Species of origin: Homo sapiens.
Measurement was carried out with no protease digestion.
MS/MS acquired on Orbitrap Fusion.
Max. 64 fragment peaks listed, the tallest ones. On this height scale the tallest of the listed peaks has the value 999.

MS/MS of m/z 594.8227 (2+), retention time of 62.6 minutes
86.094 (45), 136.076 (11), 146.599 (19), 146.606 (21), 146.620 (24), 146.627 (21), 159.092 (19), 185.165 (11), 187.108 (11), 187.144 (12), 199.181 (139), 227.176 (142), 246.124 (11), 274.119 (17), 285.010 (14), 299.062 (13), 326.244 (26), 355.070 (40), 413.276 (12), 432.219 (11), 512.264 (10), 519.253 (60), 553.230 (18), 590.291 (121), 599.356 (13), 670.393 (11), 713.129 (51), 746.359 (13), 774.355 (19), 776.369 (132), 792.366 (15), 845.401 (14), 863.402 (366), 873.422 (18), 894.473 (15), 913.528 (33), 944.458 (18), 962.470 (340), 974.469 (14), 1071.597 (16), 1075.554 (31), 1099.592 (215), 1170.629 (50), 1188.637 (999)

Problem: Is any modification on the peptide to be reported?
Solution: No, none to report.

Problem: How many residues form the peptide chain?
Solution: 11 residues long.

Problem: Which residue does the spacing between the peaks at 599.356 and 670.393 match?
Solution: The residue mass of alanine (A) is 71.037, which matches the gap of 71.037.

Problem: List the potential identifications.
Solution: LLVSWASRGEA 99%

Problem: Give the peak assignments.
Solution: 432.219: y4 | 519.253: y5 | 590.291: y6 | 776.369: y7 | 863.402: y8 | 962.470: y9 | 1075.554: y10 | 227.176: b2 | 326.244: b3 | 413.276: b4 | 599.356: b5 | 670.393: b6 | 913.528: b8 | 1099.592: b10 | 944.458: y9-H2O | 199.181: a2 | 1071.597: a10 | 1188.637: prec | 187.108: internal VS | 246.124: internal SW-CO | 274.119: internal SW | 159.092: imm W

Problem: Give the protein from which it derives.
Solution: Lysosomal protective protein (CTSA, P10619), residues 18 to 28.